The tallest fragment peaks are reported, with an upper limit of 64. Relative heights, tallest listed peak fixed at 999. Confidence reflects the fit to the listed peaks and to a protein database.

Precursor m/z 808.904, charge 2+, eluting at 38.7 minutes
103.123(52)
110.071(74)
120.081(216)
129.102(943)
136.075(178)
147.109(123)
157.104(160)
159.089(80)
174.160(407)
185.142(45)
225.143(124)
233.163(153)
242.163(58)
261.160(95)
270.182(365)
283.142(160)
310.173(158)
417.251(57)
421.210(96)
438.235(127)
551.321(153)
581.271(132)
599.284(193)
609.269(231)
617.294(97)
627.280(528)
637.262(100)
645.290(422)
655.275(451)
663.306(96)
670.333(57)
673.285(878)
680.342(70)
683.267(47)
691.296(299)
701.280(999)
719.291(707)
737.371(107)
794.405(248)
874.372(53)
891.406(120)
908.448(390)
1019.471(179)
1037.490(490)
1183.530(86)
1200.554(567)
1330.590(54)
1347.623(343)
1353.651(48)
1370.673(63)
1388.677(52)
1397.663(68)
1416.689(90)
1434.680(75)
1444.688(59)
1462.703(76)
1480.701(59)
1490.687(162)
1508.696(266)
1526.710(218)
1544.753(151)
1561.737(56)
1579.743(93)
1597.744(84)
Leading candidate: GVIFYENGGELQYK
Conf.: 0.99
Also possible: nothing close
Modifications: none | Molecular formula: C75H109N17O23 | Bonds covered: 8 of 13 | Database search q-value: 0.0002 | Measured neutral mass: 1615.793 Da
Fragment ions:
103.123(52) <unassigned>
110.071(74) <unassigned>
120.081(216) <Imm-F>
129.102(943) <a2>
136.075(178) <Imm-Y>
147.109(123) <unassigned>
157.104(160) <unassigned>
159.089(80) <unassigned>
174.160(407) <unassigned>
185.142(45) <unassigned>
225.143(124) <unassigned>
233.163(153) <unassigned>
242.163(58) <unassigned>
261.160(95) <unassigned>
270.182(365) <b3>
283.142(160) <unassigned>
310.173(158) <y2>
417.251(57) <b4>
421.210(96) <y3-NH3>
438.235(127) <y3>
551.321(153) <y4>
581.271(132) <unassigned>
599.284(193) <unassigned>
609.269(231) <unassigned>
617.294(97) <unassigned>
627.280(528) <unassigned>
637.262(100) <unassigned>
645.290(422) <unassigned>
655.275(451) <unassigned>
663.306(96) <unassigned>
670.333(57) <unassigned>
673.285(878) <unassigned>
680.342(70) <unassigned>
683.267(47) <unassigned>
691.296(299) <unassigned>
701.280(999) <unassigned>
719.291(707) <unassigned>
737.371(107) <unassigned>
794.405(248) <y7>
874.372(53) <unassigned>
891.406(120) <unassigned>
908.448(390) <y8>
1019.471(179) <y9-H2O>
1037.490(490) <y9>
1183.530(86) <y10-NH3>
1200.554(567) <y10>
1330.590(54) <y11-NH3>
1347.623(343) <y11>
1353.651(48) <unassigned>
1370.673(63) <unassigned>
1388.677(52) <unassigned>
1397.663(68) <unassigned>
1416.689(90) <unassigned>
1434.680(75) <unassigned>
1444.688(59) <unassigned>
1462.703(76) <unassigned>
1480.701(59) <unassigned>
1490.687(162) <unassigned>
1508.696(266) <unassigned>
1526.710(218) <unassigned>
1544.753(151) <unassigned>
1561.737(56) <unassigned>
1579.743(93) <unassigned>
1597.744(84) <unassigned>

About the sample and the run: The digestion used trypsin.